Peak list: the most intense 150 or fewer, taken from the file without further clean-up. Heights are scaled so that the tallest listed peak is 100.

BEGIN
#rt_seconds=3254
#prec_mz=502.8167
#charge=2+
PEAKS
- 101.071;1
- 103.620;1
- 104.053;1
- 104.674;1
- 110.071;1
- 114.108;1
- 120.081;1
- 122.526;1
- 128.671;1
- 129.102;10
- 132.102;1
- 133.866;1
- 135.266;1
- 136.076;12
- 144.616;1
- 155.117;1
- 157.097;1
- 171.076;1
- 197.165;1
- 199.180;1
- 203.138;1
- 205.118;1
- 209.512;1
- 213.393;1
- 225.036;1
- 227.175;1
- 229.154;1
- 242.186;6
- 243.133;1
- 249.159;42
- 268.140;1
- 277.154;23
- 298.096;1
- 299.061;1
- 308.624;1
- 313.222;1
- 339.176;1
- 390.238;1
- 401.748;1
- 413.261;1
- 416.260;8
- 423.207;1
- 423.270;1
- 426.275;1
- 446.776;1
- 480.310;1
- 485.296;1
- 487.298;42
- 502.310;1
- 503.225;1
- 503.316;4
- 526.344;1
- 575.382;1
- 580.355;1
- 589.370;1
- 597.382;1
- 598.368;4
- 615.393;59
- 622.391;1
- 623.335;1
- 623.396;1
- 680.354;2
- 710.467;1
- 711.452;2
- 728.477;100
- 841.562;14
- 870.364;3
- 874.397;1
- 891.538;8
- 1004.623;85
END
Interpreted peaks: 132.102 y1, 136.076 imm. Y, 199.180 internal IL-CO, 203.138 y2, 227.175 internal IL, 242.186 internal LK, 249.159 a2, 277.154 b2, 313.222 internal LKA, 390.238 b3, 401.748 b7^2, 413.261 internal KAGR, 416.260 y4, 487.298 y5, 589.370 b5, 598.368 y6-NH3, 615.393 y6, 711.452 y7-NH3, 728.477 y7, 841.562 y8, 1004.623 parent
Possible peptides:
  YILKAGRAL | confident
PTMs: none
Monoisotopic mass: 1003.6179 Da
Intensity explained: 90%
Bond coverage: 7 of 8
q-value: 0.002
Precursor neutral mass: 1003.619 Da

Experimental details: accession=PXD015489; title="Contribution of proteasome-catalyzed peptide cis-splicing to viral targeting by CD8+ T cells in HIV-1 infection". The sample was taken from Homo sapiens. Recorded for this sample: strain: CD4.221 HLA-C*03:03 transfectant; material: B cell line cells; treatment: HIV-1 NL4-3 infection; extract: HLA class I-bound peptides (W6/32 immunoprecipitation). A protease was not used on the sample before the peptides were measured. Spectra were acquired on Orbitrap Fusion Lumos.